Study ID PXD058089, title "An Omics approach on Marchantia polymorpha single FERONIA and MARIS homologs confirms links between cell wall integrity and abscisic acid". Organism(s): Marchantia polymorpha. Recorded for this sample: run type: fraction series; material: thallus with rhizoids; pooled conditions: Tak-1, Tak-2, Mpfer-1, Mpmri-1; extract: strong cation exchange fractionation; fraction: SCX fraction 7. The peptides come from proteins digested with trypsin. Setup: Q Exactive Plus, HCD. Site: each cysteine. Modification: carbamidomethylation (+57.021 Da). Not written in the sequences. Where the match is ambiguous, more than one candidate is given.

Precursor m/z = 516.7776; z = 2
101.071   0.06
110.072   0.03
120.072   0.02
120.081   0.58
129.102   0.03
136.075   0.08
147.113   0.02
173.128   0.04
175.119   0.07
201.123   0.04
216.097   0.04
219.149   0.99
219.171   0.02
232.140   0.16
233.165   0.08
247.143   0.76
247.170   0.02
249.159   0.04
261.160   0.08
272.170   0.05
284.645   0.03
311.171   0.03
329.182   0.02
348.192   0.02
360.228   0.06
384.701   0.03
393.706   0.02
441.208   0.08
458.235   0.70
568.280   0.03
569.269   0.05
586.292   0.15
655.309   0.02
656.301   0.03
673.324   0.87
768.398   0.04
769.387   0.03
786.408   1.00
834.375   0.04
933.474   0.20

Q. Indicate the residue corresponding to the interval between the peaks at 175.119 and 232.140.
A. The residue mass of glycine (G) is 57.021, which matches the gap of 57.021.

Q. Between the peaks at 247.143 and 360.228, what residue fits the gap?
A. Difference 113.085, in line with leucine or isoleucine (L/I) (residue mass 113.084).

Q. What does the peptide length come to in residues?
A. Number of residues: 9.

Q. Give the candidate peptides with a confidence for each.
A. VFLSQPEGR
Probability correct: 99%
Next best: none found

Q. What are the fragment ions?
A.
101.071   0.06 Q immonium
110.072   0.03 ?
120.072   0.02 ?
120.081   0.58 F immonium
129.102   0.03 ?
136.075   0.08 ?
147.113   0.02 ?
173.128   0.04 int(LS-CO)
175.119   0.07 y1+
201.123   0.04 int(LS)
216.097   0.04 int(SQ)
219.149   0.99 a2+
219.171   0.02 ?
232.140   0.16 y2+
233.165   0.08 int(FL-CO)
247.143   0.76 b2+
247.170   0.02 ?
249.159   0.04 ?
261.160   0.08 int(FL)
272.170   0.05 ?
284.645   0.03 y5-H2O++
311.171   0.03 int(LSQ-H2O)
329.182   0.02 int(LSQ)
348.192   0.02 int(FLS)
360.228   0.06 b3+
384.701   0.03 y7-H2O++
393.706   0.02 y7++
441.208   0.08 y4-NH3+
458.235   0.70 y4+
568.280   0.03 y5-H2O+
569.269   0.05 y5-NH3+
586.292   0.15 y5+
655.309   0.02 y6-H2O+
656.301   0.03 y6-NH3+
673.324   0.87 y6+
768.398   0.04 y7-H2O+
769.387   0.03 y7-NH3+
786.408   1.00 y7+
834.375   0.04 ?
933.474   0.20 y8+

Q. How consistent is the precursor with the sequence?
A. The error is +0.6 ppm, given a calculated m/z of 516.7773.